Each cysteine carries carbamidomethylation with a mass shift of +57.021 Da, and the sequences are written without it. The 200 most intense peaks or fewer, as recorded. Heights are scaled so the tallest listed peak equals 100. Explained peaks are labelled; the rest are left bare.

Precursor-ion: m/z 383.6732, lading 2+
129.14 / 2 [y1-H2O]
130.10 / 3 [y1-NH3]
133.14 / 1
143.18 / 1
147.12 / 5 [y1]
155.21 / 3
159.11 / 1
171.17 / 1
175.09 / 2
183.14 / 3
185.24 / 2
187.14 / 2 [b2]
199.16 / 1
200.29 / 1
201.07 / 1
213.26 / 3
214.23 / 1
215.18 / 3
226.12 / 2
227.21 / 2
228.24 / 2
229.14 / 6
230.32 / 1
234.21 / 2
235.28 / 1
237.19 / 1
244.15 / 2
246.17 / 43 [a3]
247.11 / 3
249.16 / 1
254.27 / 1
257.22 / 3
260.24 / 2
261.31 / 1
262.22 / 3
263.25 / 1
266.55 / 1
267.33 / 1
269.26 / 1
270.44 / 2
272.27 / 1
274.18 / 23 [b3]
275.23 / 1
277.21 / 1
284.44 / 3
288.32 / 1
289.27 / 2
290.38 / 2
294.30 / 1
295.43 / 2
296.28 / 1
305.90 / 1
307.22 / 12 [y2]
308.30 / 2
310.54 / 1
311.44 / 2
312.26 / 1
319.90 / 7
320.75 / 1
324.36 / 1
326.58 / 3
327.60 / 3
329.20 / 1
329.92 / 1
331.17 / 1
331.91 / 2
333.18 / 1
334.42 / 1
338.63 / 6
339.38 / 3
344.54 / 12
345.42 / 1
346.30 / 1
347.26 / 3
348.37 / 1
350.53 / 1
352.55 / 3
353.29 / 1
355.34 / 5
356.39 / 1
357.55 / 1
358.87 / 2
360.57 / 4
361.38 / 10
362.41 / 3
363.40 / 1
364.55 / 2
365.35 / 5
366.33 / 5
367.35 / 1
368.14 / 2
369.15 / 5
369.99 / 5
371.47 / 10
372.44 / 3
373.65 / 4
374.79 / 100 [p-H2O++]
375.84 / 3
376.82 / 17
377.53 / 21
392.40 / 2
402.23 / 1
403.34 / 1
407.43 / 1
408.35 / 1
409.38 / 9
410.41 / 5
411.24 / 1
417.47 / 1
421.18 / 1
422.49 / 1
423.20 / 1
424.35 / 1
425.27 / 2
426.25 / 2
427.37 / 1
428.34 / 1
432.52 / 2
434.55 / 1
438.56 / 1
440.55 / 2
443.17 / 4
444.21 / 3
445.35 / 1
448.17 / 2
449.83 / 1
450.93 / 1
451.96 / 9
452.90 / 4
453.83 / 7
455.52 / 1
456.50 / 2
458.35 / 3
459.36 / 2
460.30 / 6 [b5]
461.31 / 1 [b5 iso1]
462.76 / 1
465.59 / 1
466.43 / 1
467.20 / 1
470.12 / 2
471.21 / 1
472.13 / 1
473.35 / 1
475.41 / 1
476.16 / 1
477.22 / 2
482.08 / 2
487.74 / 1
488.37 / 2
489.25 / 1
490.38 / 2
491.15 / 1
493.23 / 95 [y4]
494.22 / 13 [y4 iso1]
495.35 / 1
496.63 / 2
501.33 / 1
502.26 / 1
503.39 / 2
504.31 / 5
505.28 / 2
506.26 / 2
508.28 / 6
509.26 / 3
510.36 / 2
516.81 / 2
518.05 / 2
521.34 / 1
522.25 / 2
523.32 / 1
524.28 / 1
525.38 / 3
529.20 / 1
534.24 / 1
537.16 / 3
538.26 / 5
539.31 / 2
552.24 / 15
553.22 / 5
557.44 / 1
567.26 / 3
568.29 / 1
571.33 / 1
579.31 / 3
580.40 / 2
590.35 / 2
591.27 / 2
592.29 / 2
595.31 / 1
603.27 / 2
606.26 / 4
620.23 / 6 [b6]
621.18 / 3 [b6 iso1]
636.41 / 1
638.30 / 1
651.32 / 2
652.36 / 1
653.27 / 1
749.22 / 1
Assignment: EGSVSCK - 70%
Precursor neutral mass: 765.332 Da

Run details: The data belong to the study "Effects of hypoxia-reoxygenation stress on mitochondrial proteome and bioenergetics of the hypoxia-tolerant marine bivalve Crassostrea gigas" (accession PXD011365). The biological source of the sample is Magallana gigas. Conditions of this sample: material: gill mitochondria; extract: phosphoprotein-enriched mitochondrial proteins. Proteins were proteolysed with trypsin. Fragment tolerance: 0.5 m/z.